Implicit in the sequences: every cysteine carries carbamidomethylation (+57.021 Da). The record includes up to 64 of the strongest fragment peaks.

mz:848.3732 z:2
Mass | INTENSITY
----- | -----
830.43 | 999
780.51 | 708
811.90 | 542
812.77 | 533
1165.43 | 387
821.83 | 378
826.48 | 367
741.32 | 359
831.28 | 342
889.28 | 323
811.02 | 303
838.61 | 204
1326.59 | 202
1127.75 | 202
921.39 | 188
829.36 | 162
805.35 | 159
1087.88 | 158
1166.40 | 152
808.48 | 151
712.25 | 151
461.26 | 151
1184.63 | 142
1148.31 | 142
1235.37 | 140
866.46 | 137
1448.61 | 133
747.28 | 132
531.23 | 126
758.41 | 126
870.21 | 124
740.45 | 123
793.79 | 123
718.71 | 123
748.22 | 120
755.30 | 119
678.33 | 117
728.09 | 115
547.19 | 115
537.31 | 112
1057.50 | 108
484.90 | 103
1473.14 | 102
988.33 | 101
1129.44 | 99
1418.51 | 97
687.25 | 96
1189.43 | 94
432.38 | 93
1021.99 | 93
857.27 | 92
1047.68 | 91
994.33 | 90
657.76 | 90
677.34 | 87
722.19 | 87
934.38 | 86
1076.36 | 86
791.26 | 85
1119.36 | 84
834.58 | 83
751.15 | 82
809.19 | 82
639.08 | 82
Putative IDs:
* SDTQVDEIMESEANK | 90%
Modifications: none | Chemical formula: C67H110N18O31S | Calculated monoisotopic mass: 1694.7305 Da | Matched intensity: 17% | Backbone bonds with an ion: 6 of 14 | Species: Ceratopteris richardii | Residues the ladder does not order: S1-V5, D6-E7, E12-K15
Interpreted peaks: 461.26 = y4 | 531.23 = b5 | 677.34 = y6 | 747.28 = y13(2+) or a7 | 791.26 = y7-17 | 808.48 = y7 | 870.21 = b8-18 | 921.39 = y8 | 1148.31 = b10 | 1165.43 = y10 | 1166.40 = y10 13C | 1235.37 = b11 | 1418.51 = b13-17

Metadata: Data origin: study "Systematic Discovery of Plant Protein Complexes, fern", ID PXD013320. Origin (species): Ceratopteris richardii. Frozen fronds powdered, extracted in Tris/NaCl/NP40 buffer, fractionated by SEC (BioSep SEC-s4000), SP3 bead digestion with trypsin, C18 desalting, Orbitrap Fusion data-dependent CID, 75 min gradient. Conditions of this sample: run type: fraction series; material: frond extract; extract: native extract, size exclusion chromatography. The sample was digested using trypsin. MS instrument: Orbitrap Fusion. Fragments were measured at unit resolution, so match them within 0.5 m/z.